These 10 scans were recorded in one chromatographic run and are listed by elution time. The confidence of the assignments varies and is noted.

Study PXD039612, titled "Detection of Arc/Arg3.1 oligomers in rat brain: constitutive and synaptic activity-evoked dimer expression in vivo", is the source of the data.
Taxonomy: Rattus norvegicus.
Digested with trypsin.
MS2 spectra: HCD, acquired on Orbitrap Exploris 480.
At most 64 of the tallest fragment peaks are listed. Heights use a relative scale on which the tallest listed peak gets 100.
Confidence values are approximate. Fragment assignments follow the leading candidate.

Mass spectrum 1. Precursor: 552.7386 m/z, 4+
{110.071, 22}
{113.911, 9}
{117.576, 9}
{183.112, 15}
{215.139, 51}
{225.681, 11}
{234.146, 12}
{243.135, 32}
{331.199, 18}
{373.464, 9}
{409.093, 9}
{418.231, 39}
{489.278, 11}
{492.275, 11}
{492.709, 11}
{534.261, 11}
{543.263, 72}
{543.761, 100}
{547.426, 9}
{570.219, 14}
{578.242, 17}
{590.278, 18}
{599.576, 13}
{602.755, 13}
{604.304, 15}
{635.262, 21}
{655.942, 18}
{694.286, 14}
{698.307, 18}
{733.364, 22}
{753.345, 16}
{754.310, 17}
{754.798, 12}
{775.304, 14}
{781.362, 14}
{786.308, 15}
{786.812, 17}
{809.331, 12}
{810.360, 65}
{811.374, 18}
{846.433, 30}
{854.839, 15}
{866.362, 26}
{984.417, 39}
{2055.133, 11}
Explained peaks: 234.146 [y(2)+]; 117.576 [y(2)++]; 331.199 [y(3)+]; 418.231 [y(4)+]; 590.278 [y(6)+]; 753.345 [y(7)+]; 810.360 [y(8)+]; 984.417 [y(9)+]; 492.709 [y(9)++]; 786.308 [y(14)++]; 854.839 [y(15)++]; 655.942 [y(18)+++]; 243.135 [b(2)+]; 754.310 [y(14)-CH4SO++]; 215.139 [a(2)+]; 110.071 [Imm-H]; 786.812 [y(14)++ 13C]
Sequence: LEAVSHTSDM(ox)HC(pam)GYGDSPSK
Confidence: 85%

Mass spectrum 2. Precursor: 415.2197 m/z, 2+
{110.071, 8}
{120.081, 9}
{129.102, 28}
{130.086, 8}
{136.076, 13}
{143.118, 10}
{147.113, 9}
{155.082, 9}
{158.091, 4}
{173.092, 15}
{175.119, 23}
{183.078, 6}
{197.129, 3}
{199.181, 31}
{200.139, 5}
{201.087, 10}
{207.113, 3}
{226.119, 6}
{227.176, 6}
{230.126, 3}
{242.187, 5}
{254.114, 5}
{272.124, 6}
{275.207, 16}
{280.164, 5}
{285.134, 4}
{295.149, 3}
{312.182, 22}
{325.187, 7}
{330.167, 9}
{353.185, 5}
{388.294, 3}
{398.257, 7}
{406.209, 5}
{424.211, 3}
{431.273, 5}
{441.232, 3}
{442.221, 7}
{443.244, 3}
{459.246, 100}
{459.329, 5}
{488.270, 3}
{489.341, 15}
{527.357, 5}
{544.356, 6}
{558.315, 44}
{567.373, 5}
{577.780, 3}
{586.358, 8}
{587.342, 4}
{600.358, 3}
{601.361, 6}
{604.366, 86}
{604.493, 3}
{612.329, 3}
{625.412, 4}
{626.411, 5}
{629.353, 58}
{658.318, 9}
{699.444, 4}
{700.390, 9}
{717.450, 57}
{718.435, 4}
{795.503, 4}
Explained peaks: 175.119 [y(1)+]; 312.182 [y(2)+]; 459.246 [y(3)+]; 558.315 [y(4)+]; 629.353 [y(5)+]; 700.390 [y(6)+]; 201.087 [b(2)+]; 272.124 [b(3)+]; 158.091 [y(1)-NH3+]; 295.149 [y(2)-NH3+]; 442.221 [y(3)-NH3+]; 612.329 [y(5)-NH3+]; 183.078 [b(2)-H2O+]; 254.114 [b(3)-H2O+]; 353.185 [b(4)-H2O+]; 173.092 [a(2)+]; 285.134 [internal-FH]; 110.071 [Imm-H]; 120.081 [Imm-F]
Sequence: EAAVFHR
Confidence: 99%

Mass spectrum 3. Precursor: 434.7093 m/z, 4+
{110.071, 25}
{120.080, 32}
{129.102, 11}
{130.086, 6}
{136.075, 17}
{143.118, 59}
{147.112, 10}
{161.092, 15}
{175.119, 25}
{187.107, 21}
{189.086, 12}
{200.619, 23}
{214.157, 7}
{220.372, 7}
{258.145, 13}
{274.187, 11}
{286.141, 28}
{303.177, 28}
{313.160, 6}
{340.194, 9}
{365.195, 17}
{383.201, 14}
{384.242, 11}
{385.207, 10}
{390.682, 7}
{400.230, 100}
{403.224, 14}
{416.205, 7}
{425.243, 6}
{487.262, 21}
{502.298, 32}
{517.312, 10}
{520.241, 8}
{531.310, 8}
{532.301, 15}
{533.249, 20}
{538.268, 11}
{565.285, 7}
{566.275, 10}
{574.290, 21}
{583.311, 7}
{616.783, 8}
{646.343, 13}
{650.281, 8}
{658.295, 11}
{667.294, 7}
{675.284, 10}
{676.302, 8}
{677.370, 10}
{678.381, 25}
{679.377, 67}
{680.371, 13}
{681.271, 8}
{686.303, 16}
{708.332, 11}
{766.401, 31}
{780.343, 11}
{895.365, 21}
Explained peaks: 175.119 [y(1)+]; 303.177 [y(2)+]; 400.230 [y(3)+]; 200.619 [y(3)++]; 487.262 [y(4)+]; 574.290 [y(5)+]; 676.302 [y(12)++]; 286.141 [b(2)+]; 385.207 [b(3)+]; 708.332 [b(6)+]; 533.249 [b(9)++]; 383.201 [y(3)-NH3+]; 143.118 [a(1)+]; 258.145 [a(2)+]; 110.071 [Imm-H]; 136.075 [Imm-Y]
Sequence: (cam)-IDVEGHHYGPSSPQR
Confidence: 70%
Next best: ID(cam)VEGHHYGPSSPQR, probability 5%

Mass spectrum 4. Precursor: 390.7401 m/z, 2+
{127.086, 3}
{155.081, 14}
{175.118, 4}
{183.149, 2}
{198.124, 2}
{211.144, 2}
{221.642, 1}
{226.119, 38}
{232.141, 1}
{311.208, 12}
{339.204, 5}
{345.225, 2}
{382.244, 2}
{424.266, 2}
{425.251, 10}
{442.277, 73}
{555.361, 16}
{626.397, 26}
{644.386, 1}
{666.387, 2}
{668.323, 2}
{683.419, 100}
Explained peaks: 175.118 [y(1)+]; 232.141 [y(2)+]; 345.225 [y(3)+]; 442.277 [y(4)+]; 221.642 [y(4)++]; 555.361 [y(5)+]; 626.397 [y(6)+]; 683.419 [y(7)+]; 155.081 [b(2)+]; 226.119 [b(3)+]; 339.204 [b(4)+]; 424.266 [y(4)-H2O+]; 425.251 [y(4)-NH3+]; 666.387 [y(7)-NH3+]; 127.086 [a(2)+]; 198.124 [a(3)+]; 311.208 [a(4)+]; 183.149 [internal-LP-CO]; 211.144 [internal-LP]
Sequence: PGALPLGR
Confidence: 99%

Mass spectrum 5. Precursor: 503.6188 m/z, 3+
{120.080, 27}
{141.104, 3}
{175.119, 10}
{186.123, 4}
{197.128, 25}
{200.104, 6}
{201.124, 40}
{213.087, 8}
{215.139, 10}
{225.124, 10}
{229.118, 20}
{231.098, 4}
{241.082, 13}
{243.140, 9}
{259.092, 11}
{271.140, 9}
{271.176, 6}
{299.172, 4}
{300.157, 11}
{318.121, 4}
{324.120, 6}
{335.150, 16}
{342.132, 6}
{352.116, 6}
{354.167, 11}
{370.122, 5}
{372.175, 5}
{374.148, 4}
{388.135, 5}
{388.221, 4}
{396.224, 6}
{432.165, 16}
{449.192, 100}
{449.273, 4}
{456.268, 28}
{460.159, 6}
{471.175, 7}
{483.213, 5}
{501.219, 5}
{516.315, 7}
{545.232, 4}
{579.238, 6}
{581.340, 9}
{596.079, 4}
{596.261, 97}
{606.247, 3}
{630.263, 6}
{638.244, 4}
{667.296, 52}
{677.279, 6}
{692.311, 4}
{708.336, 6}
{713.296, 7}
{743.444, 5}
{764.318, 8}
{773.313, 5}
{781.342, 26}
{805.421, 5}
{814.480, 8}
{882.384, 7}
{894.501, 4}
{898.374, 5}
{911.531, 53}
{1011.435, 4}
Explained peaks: 388.221 [y(3)+]; 516.315 [y(4)+]; 743.444 [y(6)+]; 814.480 [y(7)+]; 911.531 [y(8)+]; 456.268 [y(8)++]; 229.118 [b(2)+]; 300.157 [b(3)+]; 186.123 [y(1)-H2O+]; 894.501 [y(8)-NH3+]; 201.124 [a(2)+]; 200.104 [internal-AAG]; 271.140 [internal-AAGA]; 299.172 [internal-ANL]; 396.224 [internal-PANL]
Sequence: DLAAGAVPANLKPSK(cam)
Confidence: 35%

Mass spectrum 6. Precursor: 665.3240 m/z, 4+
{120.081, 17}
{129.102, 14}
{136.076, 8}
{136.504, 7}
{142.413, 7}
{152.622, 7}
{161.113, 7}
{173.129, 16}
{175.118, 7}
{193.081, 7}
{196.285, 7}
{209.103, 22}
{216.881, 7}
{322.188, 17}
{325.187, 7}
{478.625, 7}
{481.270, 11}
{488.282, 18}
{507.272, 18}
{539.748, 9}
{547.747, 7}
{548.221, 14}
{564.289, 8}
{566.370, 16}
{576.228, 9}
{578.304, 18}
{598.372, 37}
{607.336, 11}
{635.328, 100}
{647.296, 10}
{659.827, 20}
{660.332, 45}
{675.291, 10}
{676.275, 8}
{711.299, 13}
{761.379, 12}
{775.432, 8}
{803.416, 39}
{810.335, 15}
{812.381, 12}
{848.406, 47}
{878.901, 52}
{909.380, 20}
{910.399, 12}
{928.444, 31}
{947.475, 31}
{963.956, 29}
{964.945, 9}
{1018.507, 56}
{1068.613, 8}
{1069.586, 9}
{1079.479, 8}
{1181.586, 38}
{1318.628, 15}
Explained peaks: 175.118 [y(1)+]; 488.282 [y(4)+]; 660.332 [y(6)+]; 761.379 [y(7)+]; 848.406 [y(8)+]; 947.475 [y(9)+]; 1018.507 [y(10)+]; 1181.586 [y(11)+]; 1318.628 [y(12)+]; 659.827 [y(12)++]; 878.901 [y(15)++]; 928.444 [y(16)++]; 963.956 [y(17)++]; 209.103 [b(2)+]; 322.188 [b(3)+]; 507.272 [b(6)+]; 578.304 [b(7)+]; 635.328 [b(8)+]; 803.416 [b(10)+]; 325.187 [internal-GPAV]; 136.076 [Imm-Y]
Sequence: AHLAGGAGPAVGW(diox)YHYAVSTGDEALR
Confidence: 85%

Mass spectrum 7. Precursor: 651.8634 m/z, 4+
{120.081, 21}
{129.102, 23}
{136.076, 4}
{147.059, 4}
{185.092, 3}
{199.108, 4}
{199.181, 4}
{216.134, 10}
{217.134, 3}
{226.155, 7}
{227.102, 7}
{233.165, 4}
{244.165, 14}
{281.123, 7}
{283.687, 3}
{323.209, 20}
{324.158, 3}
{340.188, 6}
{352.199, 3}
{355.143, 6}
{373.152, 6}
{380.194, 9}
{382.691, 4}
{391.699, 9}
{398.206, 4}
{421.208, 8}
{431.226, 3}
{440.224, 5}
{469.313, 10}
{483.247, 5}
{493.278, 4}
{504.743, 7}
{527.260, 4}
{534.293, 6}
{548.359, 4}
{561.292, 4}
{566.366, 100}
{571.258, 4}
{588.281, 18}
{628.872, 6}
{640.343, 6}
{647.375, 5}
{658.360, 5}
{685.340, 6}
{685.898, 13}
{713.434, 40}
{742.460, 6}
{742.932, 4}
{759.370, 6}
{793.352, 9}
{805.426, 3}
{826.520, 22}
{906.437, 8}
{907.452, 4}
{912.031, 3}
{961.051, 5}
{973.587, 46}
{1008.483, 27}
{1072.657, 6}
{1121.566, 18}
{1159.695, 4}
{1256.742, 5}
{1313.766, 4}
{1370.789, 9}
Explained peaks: 244.165 [y(2)+]; 1256.742 [y(11)+]; 628.872 [y(11)++]; 1370.789 [y(12)+]; 685.898 [y(12)++]; 640.343 [b(6)+]; 1121.566 [b(11)+]; 561.292 [b(11)++]; 129.102 [y(1)-H2O+]; 226.155 [y(2)-H2O+]; 907.452 [b(9)-H2O+]; 647.375 [precursor-H2O++++]; 136.076 [Imm-Y]
Sequence: LKPDEGGEVPVLNVS(-h2o)YKPQKISPK
Confidence: 20%
Next best: LKPDEGGEVPVLNVSYKPQKIS(-h2o)PK, probability 15%

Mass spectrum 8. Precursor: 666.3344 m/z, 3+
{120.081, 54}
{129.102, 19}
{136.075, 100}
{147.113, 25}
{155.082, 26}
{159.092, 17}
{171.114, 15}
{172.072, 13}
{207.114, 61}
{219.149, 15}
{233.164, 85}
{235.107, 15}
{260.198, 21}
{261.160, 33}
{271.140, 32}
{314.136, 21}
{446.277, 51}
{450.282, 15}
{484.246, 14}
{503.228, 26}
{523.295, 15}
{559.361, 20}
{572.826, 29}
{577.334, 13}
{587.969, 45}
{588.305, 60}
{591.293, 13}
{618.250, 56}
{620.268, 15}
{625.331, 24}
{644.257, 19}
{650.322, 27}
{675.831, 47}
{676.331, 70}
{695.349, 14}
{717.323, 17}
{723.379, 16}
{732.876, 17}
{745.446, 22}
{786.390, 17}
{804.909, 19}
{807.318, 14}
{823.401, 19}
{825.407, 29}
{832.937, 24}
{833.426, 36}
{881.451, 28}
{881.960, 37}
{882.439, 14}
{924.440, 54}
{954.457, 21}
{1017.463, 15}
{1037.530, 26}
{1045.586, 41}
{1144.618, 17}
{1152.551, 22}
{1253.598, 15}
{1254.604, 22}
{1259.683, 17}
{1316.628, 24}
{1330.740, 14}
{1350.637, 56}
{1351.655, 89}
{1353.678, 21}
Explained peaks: 147.113 [y(1)+]; 260.198 [y(2)+]; 446.277 [y(3)+]; 559.361 [y(4)+]; 745.446 [y(5)+]; 1045.586 [y(8)+]; 523.295 [y(8)++]; 572.826 [y(9)++]; 1259.683 [y(10)+]; 1330.740 [y(11)+]; 723.379 [y(12)++]; 804.909 [y(13)++]; 833.426 [y(14)++]; 881.960 [y(15)++]; 235.107 [b(2)+]; 129.102 [y(1)-H2O+]; 207.114 [a(2)+]; 136.075 [Imm-Y]; 159.092 [Imm-W]
Sequence: YAPGYN(deam)ADVGDKWIWLK
Confidence: 95%

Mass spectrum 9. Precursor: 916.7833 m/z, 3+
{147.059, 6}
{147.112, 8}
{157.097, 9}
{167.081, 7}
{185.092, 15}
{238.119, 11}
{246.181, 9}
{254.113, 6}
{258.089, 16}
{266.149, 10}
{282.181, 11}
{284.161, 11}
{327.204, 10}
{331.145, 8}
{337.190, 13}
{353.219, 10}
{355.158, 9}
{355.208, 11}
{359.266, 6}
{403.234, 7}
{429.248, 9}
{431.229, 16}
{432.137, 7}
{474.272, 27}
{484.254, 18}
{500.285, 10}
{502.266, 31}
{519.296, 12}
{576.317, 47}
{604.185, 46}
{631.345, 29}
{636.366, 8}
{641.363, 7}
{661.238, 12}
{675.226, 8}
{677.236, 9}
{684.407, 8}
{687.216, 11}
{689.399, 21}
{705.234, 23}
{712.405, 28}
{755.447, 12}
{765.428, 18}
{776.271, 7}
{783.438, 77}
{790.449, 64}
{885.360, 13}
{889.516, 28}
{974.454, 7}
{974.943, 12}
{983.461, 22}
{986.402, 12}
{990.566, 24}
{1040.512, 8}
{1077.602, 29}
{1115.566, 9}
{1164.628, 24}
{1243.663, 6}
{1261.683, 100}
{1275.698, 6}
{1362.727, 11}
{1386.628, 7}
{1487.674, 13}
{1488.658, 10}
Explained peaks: 147.112 [y(1)+]; 246.181 [y(2)+]; 359.266 [y(3)+]; 519.296 [y(4)+]; 576.317 [y(5)+]; 689.399 [y(6)+]; 790.449 [y(7)+]; 889.516 [y(8)+]; 990.566 [y(9)+]; 1077.602 [y(10)+]; 1164.628 [y(11)+]; 1261.683 [y(12)+]; 631.345 [y(12)++]; 1362.727 [y(13)+]; 983.461 [y(18)++]; 502.266 [b(5)+]; 712.405 [b(7)+]; 783.438 [b(8)+]; 1040.512 [b(10)+]; 1386.628 [b(13)+]; 1487.674 [b(14)+]; 1243.663 [y(12)-H2O+]; 974.454 [y(18)-H2O++]; 974.943 [y(18)-NH3++]; 238.119 [b(3)-H2O+]; 337.190 [b(4)-H2O+]; 484.254 [b(5)-H2O+]; 765.428 [b(8)-H2O+]; 474.272 [a(5)+]; 684.407 [a(7)+]; 755.447 [a(8)+]; 157.097 [internal-PS-CO]; 167.081 [internal-PS-H2O]; 185.092 [internal-PS]; 258.089 [internal-PC(cam)]; 266.149 [internal-PSV-H2O]; 282.181 [internal-PLA]; 284.161 [internal-PSV]; 331.145 [internal-LGC(cam)]; 429.248 [internal-FPLA]; 431.229 [internal-PSVF]; 432.137 [internal-PC(cam)C(pam)]; 604.185 [internal-PC(cam)C(pam)GD]; 641.363 [internal-PSVFPL]; 705.234 [internal-PC(cam)C(pam)GDT]
Sequence: APSVFPLAPC(cam)C(pam)GDTPSSTVTLGC(cam)LVK
Confidence: 70%

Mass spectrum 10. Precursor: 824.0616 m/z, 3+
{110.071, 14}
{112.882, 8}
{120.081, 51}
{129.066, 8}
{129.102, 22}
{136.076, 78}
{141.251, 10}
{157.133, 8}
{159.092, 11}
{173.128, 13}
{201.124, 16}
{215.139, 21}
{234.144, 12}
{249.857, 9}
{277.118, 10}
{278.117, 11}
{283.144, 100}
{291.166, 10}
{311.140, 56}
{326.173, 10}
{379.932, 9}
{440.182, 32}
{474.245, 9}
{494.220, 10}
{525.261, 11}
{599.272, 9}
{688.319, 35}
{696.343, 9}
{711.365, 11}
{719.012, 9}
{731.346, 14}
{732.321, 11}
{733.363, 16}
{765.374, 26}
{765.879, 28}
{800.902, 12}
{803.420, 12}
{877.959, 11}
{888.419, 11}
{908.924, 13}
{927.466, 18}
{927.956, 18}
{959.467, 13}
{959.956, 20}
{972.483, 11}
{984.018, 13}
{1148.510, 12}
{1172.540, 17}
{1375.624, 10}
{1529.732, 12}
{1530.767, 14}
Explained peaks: none
Sequence: unknown